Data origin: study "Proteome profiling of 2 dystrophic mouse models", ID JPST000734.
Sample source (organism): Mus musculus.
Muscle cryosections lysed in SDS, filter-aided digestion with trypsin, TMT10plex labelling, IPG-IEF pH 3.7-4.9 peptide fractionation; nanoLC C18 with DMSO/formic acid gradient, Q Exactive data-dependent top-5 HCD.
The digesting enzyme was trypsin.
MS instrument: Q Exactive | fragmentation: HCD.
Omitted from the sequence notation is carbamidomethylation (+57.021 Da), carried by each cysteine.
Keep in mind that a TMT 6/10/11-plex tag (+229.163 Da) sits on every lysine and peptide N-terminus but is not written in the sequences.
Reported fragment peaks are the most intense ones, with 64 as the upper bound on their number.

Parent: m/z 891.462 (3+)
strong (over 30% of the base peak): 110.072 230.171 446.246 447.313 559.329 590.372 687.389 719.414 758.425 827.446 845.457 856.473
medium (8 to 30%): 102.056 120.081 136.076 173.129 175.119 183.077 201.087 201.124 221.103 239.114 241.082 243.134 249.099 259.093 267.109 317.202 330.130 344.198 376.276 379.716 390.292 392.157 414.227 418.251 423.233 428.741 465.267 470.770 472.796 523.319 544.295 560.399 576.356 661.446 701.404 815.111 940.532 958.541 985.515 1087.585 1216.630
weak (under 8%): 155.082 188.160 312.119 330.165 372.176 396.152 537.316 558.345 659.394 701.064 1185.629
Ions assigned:
| m/z | ion |
|---|---|
| 376.276 | y(1) |
| 576.356 | y(3) |
| 719.414 | y(4) |
| 856.473 | y(5) |
| 428.741 | y(5) 2+ |
| 985.515 | y(6) |
| 1185.629 | y(8) |
| 317.202 | b(1) |
| 446.246 | b(2) |
| 559.329 | b(3) |
| 687.389 | b(4) |
| 758.425 | b(5) |
| 845.457 | b(6) |
| 958.541 | b(7) |
| 1087.585 | b(8) |
| 1216.630 | b(9) |
| 558.345 | y(3)-H2O |
| 701.404 | y(4)-H2O |
| 827.446 | b(6)-H2O |
| 940.532 | b(7)-H2O |
| 418.251 | a(2) |
| 659.394 | a(4) |
| 173.129 | internal-SL-CO |
| 183.077 | internal-EA-H2O |
| 201.087 | internal-EA |
| 201.124 | internal-SL |
| 239.114 | internal-EH-CO |
| 241.082 | internal-EE-H2O |
| 243.134 | internal-EL |
| 249.099 | internal-EH-H2O |
| 259.093 | internal-EE |
| 267.109 | internal-EH |
| 312.119 | internal-EEA-H2O |
| 330.130 | internal-EEA |
| 330.165 | internal-SLE |
| 372.176 | internal-LEE |
| 102.056 | E immonium |
| 110.072 | H immonium |
| 230.171 | tag ion |
Sequences that fit:
1. SELQASLEEAEASLEHE(me)E(me)GK (prob. 40%)